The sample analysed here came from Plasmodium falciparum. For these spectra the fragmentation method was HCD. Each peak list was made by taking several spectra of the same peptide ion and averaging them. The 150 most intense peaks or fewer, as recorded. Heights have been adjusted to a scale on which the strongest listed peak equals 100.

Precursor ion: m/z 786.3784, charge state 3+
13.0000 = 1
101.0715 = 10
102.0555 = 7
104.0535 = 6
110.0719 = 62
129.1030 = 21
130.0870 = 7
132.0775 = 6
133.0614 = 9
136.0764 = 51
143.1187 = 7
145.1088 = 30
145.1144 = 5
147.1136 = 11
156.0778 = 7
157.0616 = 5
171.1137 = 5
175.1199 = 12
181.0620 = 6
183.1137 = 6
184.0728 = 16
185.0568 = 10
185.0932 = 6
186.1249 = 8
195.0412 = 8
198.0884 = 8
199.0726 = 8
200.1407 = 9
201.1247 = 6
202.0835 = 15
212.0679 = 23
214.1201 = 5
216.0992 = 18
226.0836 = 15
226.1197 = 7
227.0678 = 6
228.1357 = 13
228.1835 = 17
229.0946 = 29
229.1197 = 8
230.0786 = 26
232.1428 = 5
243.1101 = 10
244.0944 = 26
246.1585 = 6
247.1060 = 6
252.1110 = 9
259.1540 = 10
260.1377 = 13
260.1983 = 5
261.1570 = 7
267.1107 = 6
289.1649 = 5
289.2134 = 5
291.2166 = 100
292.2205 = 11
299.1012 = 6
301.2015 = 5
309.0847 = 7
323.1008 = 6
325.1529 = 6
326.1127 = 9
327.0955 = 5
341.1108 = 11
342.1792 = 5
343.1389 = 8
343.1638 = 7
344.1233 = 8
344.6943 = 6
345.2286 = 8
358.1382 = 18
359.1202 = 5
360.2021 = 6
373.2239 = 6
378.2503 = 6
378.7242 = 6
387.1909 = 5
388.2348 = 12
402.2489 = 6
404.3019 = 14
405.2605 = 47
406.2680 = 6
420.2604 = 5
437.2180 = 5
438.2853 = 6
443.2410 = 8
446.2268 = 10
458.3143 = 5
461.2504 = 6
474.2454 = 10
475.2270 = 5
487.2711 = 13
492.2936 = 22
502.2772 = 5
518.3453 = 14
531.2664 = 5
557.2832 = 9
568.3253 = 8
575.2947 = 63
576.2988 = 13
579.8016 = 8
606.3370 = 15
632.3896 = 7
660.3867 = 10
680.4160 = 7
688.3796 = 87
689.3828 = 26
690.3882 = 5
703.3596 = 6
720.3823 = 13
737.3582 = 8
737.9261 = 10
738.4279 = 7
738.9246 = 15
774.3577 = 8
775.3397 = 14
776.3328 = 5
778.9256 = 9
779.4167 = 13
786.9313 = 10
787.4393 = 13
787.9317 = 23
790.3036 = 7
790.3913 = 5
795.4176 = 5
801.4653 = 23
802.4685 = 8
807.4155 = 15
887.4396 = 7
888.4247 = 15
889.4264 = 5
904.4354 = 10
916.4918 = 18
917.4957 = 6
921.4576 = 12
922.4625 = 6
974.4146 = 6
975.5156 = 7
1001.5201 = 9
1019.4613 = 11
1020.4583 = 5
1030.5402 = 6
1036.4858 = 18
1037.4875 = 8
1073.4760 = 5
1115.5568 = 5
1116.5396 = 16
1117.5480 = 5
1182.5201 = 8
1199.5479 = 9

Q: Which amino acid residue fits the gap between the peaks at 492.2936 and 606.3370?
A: Spacing 114.0434 -> asparagine (N), residue mass 114.0429.

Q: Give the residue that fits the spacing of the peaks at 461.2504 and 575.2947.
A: The step is 114.0443; asparagine (N) has residue mass 114.0429 and matches it.

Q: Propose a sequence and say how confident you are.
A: [iTRAQ4plex]-TNTNLIDNQYDNSNNSNK[iTRAQ4plex] [very high]

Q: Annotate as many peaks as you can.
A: 101.0715 immonium Q | 136.0764 immonium Y | 145.1088 cleaved tag | 184.0728 int NS-H2O | 198.0884 int NT-H2O | 200.1407 int NL-CO | 201.1247 int ID-CO | 202.0835 int NS | 216.0992 int NT | 228.1357 int NL | 229.0946 int NN | 229.1197 int ID | 230.0786 int DN | 243.1101 int NQ | 246.1585 b1 | 291.2166 y1 | 292.2205 y1 iso1 | 343.1638 int IDN | 358.1382 int DNQ | 360.2021 b2 | 388.2348 y2-NH3 | 405.2605 y2 | 406.2680 y2 iso1 | 443.2410 b3-H2O | 461.2504 b3 | 492.2936 y3 | 557.2832 b4-H2O | 575.2947 b4 | 576.2988 b4 iso1 | 606.3370 y4 | 660.3867 a5 | 688.3796 b5 | 689.3828 b5 iso1 | 690.3882 b5 iso2 | 703.3596 y5-NH3 | 720.3823 y5 | 790.3913 y6-NH3 | 801.4653 b6 | 802.4685 b6 iso1 | 807.4155 y6 | 904.4354 y7-NH3 | 916.4918 b7 | 917.4957 b7 iso1 | 921.4576 y7 | 922.4625 y7 iso1 | 1019.4613 y8-NH3 | 1020.4583 y8-NH3 iso1 | 1030.5402 b8 | 1036.4858 y8 | 1037.4875 y8 iso1 | 1182.5201 y9-NH3 | 1199.5479 y9

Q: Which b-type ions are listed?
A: b1, b2, b3, b4, b5, b6, b7 and b8.

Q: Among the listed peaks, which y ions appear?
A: y1, y2, y3, y4, y5, y6, y7, y8 and y9.

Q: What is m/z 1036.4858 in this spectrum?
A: m/z 1036.4858 = y8; the last 8 residues (DNSNNSNK), charge 1+.